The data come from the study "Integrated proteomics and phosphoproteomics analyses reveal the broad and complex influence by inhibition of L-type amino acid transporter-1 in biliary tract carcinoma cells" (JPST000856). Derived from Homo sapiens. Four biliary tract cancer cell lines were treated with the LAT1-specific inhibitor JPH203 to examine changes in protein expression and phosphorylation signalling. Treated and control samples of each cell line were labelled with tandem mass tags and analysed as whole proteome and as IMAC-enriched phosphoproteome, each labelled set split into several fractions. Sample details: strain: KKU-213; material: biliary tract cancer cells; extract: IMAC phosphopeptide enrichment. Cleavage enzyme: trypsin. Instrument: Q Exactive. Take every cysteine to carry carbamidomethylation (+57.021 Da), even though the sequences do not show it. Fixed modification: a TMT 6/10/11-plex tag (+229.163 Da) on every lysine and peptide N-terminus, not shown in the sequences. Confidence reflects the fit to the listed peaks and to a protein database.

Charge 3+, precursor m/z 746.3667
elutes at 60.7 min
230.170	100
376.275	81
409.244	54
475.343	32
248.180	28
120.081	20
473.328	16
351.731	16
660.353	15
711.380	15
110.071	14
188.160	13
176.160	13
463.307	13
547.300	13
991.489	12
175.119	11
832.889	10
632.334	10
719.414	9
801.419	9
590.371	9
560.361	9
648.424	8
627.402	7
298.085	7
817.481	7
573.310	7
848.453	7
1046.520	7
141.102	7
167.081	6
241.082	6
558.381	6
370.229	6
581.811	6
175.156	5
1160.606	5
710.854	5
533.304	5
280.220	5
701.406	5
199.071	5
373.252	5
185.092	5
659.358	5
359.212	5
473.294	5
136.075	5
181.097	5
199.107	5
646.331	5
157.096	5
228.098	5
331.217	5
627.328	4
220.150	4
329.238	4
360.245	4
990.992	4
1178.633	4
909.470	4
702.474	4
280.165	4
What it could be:
  KDDFES[Phospho]EEEDVK - 0.99
Formula: C85[13C]12H153N17[15N]3O37P | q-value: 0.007 | Source protein: E3 ubiquitin-protein ligase RBBP6 (RBBP6, Q7Z6E9) | Position in protein: 1323-1334 | Organism: Homo sapiens | Observed mass: 2236.078 Da | Specificity: one end was not made by the enzyme | Order taken from the database: K1-D2, F4-E5, S6-E7
Explained peaks: {"376.275": "y1", "475.343": "y2", "590.371": "y3", "719.414": "y4", "848.453": "y5", "351.731": "b2++", "817.481": "b3", "409.244": "b3++", "547.300": "b5++", "701.406": "y4-H2O", "1046.520": "y7-H3PO4", "581.811": "b6-H3PO4++", "646.331": "b7-H3PO4++", "710.854": "b8-H3PO4++", "832.889": "b10-H3PO4++", "120.081": "immonium F", "230.170": "cleaved tag"}